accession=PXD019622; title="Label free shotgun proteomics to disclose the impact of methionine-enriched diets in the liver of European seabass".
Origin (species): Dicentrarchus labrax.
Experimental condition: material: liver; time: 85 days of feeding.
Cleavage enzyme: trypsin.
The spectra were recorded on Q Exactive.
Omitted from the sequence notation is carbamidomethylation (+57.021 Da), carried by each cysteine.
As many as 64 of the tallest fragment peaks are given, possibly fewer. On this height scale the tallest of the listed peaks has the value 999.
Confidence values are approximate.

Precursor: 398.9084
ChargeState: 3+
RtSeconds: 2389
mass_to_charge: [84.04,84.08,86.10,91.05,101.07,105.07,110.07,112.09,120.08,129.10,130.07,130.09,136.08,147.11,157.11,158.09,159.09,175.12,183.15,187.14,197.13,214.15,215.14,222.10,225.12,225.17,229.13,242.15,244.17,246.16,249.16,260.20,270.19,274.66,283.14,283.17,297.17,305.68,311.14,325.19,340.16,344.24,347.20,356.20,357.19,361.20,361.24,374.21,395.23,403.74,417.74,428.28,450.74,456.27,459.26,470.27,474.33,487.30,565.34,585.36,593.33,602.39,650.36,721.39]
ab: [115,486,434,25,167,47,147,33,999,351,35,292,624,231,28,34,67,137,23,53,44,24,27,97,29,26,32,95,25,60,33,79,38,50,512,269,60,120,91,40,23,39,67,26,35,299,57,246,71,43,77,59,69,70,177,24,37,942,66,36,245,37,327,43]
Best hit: RLWHQLTLK [confident]
Error: +0.0 ppm | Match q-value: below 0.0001 | Protein match: 26S proteasome non-ATPase regulatory subunit 13 (psmd13, A0A8C4I254) | Location: 34-42
Explained peaks:
| m/z | ion |
|---|---|
| 84.04 | imm Q-NH3 |
| 84.08 | imm K-NH3 |
| 86.10 | imm L/I |
| 101.07 | imm Q |
| 110.07 | imm H |
| 112.09 | imm R-NH3 |
| 129.10 | y1-H2O |
| 130.09 | y1-NH3 |
| 147.11 | y1 |
| 159.09 | imm W |
| 260.20 | y2 |
| 270.19 | b2 |
| 297.17 | b4²⁺ |
| 361.20 | b5²⁺ |
| 361.24 | y3 |
| 417.74 | b6²⁺ |
| 428.28 | a3 |
| 456.27 | b3 |
| 459.26 | b7-H2O²⁺ |
| 474.33 | y4 |
| 565.34 | a4 |
| 585.36 | y5-NH3 |
| 593.33 | b4 |
| 602.39 | y5 |
| 721.39 | b5 |